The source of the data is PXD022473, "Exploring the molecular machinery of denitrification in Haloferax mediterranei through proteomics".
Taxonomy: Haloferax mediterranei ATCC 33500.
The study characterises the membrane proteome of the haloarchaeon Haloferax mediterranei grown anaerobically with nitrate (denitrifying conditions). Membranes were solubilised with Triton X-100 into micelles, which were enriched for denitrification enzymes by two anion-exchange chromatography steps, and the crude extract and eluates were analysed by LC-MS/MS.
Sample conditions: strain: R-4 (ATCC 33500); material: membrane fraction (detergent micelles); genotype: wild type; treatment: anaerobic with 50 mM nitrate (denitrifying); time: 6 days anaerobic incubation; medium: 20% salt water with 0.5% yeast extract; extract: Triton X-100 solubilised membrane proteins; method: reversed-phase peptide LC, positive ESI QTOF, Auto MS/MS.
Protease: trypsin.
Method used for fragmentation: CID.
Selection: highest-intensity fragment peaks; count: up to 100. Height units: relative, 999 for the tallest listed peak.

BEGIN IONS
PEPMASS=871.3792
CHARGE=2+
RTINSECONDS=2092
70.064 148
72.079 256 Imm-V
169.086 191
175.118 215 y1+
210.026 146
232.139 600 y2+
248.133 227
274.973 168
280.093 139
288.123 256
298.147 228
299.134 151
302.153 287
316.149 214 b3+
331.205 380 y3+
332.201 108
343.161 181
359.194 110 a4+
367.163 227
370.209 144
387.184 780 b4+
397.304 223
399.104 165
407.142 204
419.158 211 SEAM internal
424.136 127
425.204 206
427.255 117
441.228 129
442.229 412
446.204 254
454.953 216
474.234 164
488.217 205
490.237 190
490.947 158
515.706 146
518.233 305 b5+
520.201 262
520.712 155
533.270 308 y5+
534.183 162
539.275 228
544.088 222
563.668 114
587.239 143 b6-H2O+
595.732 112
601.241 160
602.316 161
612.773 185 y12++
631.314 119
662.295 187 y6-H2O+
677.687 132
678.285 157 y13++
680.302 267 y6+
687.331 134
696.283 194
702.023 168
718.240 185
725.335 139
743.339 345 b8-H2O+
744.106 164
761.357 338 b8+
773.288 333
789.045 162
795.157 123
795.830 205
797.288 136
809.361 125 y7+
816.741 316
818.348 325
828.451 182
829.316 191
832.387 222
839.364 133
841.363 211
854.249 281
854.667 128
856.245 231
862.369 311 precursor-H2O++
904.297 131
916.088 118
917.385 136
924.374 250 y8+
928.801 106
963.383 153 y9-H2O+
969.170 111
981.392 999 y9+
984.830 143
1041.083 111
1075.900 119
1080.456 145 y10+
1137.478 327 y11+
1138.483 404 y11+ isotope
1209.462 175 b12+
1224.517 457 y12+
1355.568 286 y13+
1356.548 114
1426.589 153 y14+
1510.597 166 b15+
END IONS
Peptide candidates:
1. VSEAMSGVGDEM[+15.9949]SDVGR (prob. 0.99)
Monoisotopic mass: 1740.7295 Da | Matched intensity: 42% | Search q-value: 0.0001 | Taxon: Haloferax mediterranei